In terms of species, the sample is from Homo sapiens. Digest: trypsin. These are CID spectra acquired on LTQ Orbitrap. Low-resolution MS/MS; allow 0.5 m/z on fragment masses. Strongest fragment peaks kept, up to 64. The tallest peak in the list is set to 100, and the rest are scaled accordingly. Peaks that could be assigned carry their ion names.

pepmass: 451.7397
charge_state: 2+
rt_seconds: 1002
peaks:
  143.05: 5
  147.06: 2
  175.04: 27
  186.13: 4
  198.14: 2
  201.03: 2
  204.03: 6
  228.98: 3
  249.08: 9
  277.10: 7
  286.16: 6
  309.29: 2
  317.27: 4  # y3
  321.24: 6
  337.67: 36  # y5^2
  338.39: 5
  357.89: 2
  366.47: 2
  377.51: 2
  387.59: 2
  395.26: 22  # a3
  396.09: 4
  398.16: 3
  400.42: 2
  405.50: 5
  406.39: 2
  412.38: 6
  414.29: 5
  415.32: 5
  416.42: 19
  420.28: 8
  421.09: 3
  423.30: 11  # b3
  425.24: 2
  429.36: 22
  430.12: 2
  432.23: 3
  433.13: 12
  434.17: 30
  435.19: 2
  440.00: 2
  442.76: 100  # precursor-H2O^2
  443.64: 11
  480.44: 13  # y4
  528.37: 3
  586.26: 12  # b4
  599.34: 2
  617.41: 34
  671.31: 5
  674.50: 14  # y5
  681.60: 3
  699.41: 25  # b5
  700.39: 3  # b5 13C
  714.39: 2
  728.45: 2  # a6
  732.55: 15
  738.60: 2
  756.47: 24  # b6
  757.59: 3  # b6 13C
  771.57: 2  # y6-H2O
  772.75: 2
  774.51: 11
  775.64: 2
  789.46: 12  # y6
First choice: IDH(cam)YLGK (45%); alternatively ID(cam)HYLGK (30%); alternatively (cam)-IDHYLGK (15%)
Localization is not certain.
Organism: Homo sapiens
Precursor neutral mass: 901.465 Da